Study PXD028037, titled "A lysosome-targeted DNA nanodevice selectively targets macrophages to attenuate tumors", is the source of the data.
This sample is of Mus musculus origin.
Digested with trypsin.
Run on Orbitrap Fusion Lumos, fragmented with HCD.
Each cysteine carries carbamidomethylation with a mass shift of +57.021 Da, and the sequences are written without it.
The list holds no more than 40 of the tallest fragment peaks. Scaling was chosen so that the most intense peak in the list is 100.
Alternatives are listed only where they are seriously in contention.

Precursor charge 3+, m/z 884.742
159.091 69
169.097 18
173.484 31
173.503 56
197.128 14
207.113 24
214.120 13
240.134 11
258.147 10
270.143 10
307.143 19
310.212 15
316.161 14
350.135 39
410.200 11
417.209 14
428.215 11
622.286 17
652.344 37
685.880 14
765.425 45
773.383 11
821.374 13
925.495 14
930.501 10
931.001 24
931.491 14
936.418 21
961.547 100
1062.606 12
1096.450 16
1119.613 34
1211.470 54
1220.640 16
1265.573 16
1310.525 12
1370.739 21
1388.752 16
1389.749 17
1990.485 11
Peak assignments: 159.091 (imm. W), 240.134 (b(3)-H2O), 258.147 (b(3)), 307.143 (y(2)), 622.286 (y(5)), 821.374 (y(7)), 936.418 (y(8)), 1096.450 (y(9)), 1211.470 (y(10)), 1310.525 (y(11))
Candidate sequences:
1. LSGMLDGLVNVGWVDCDAQDSLCK (prob. 0.90)
Modifications: only the fixed ones; Molecular formula: C111H178N30O39S3; Intensity explained: 26%; Protein: DnaJ homolog subfamily C member 10 (Dnajc10, Q9DC23); Location: 279-302; Taxon: Mus musculus; Precursor neutral mass: 2651.204 Da